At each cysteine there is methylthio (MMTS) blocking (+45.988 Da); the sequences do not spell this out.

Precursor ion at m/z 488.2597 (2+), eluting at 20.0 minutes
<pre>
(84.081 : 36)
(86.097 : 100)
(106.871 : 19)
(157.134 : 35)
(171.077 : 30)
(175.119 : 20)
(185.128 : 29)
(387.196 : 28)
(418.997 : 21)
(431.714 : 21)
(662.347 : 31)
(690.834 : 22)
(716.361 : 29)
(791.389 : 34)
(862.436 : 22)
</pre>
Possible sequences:
- LAEEEKTR, very strong, 99%
Theoretical neutral mass: 974.5033 Da | Precursor error: +1.6 ppm | Share of listed intensity explained: 70% | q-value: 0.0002 | Source protein: Bud site selection protein 4 (BUD4, P47136) | Residues: 1429-1436 | Observed mass: 974.505 Da | Order not fixed by the main ion series: E4-T7
Marked peaks:
84.081 imm K-NH3
86.097 imm L/I
157.134 a2+
175.119 y1+
185.128 b2+
387.196 y6-H2O++
431.714 y7++
662.347 y5+
791.389 y6+

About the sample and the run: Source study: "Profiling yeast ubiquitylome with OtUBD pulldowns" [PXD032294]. The biological source of the sample is Saccharomyces cerevisiae. Sample conditions: material: whole cell lysate, affinity pulldown eluate; medium: YPD; time: mid-exponential phase. Protein digestion was performed with trypsin. Instrument used: Q Exactive.